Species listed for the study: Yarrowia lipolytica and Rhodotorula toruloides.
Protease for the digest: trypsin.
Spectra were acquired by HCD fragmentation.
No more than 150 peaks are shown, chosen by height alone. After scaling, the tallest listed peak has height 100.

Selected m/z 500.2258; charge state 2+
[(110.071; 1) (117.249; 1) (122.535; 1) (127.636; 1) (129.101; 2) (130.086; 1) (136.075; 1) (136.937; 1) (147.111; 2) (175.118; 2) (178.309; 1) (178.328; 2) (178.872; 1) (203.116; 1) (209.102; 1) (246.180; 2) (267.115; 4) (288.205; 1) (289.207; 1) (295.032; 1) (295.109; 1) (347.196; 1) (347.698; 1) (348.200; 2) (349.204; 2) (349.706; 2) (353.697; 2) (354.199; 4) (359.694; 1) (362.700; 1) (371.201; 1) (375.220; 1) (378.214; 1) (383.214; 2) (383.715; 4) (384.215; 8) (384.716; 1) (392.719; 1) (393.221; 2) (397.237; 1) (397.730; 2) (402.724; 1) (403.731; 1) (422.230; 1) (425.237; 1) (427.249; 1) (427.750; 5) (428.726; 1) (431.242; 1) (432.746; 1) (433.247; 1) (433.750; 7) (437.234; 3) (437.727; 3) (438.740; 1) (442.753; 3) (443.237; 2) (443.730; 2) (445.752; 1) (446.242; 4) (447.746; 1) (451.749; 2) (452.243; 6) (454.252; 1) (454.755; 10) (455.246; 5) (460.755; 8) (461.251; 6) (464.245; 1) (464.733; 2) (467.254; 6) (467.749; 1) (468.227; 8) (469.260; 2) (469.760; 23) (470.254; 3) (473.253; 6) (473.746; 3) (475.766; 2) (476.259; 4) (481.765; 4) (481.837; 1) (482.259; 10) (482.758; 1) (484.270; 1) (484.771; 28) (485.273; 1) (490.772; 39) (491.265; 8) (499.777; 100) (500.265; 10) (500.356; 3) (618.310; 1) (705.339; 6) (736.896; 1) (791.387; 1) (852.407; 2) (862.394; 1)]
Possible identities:
1) M[Oxidation]FSQDEVK | 85%
2) something unlisted | 15%
Calculated mass: 998.4379 Da
Share of listed intensity explained: 7%
Backbone bonds with an ion: 6 of 7
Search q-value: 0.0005
Precursor neutral mass: 998.437 Da
Residues whose order the peaks leave open: Q4-D5
Assignments:
- 129.10: y_1-H2O
- 130.09: y_1-NH3
- 147.11: y_1
- 246.18: y_2
- 267.12: a_2
- 295.11: b_2
- 375.22: y_3
- 468.23: p-CH4SO(2+)
- 618.31: y_5
- 705.34: y_6
- 852.41: y_7